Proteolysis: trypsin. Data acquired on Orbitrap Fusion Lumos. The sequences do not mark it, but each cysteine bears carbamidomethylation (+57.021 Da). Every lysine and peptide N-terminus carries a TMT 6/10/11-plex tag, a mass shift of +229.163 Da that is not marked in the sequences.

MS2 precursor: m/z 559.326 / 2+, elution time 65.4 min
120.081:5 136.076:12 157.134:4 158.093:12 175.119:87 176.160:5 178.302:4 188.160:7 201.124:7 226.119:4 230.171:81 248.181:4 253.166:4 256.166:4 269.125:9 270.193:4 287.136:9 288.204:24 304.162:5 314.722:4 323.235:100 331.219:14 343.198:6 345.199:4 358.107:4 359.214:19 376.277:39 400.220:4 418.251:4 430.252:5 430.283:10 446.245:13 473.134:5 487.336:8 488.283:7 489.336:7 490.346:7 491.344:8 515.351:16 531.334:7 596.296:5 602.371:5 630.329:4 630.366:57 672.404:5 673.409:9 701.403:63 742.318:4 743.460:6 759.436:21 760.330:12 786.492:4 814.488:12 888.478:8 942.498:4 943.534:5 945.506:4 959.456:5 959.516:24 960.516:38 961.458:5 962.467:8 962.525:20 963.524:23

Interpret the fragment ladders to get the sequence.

Precursor neutral mass is 1116.637 Da (m/z 559.326, charge state 2+).

y-ion ladder, read starting at the C-terminus, from H2O plus a proton (19.018):
y1 175.119: +156.101 = R
y2 304.162: +129.043 = E
y4 488.283: +184.121 = maybe A + L/I; order not shown
y6 672.404: +184.121 = maybe A + L/I; order not shown
y7 759.436: +87.032 = S
Subtract the last y ion from the whole peptide (MH+): 358.21 = E with the terminal +229.16

The b ions, taken from the N-terminus, build up from a proton (1.007):
b1 359.214: +358.207 = E with the terminal +229.16
b2 446.245: +87.031 = S
b4 630.366: +184.121 = maybe A + L/I; order not shown
b5 701.403: +71.037 = A
b6 814.488: +113.085 = L/I
b7 943.534: +129.046 = E
What remains between the final b ion and the whole peptide (MH+, less water)? 156.10 = R

What the steps support is ES[gap 184.121]ALER; they leave the rest open. L stands for leucine or isoleucine, which have the same mass.

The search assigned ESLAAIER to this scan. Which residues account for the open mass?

184.121 = LA (calculated 184.121)
Calculated mass 1116.634 Da; observed 1116.637 Da.

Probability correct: 0.99
Peak assignments: 158.093: y1-NH3, 175.119: y1, 230.171: tag ion, 256.166: internal LAA, 287.136: y2-NH3, 304.162: y2, 331.219: a1, 343.198: internal SLAA, 359.214: b1, 400.220: y3-NH3, 418.251: a2, 446.245: b2, 488.283: y4, 531.334: a3, 602.371: a4, 630.366: b4, 672.404: y6, 673.409: a5, 701.403: b5, 759.436: y7, 786.492: a6, 814.488: b6, 943.534: b7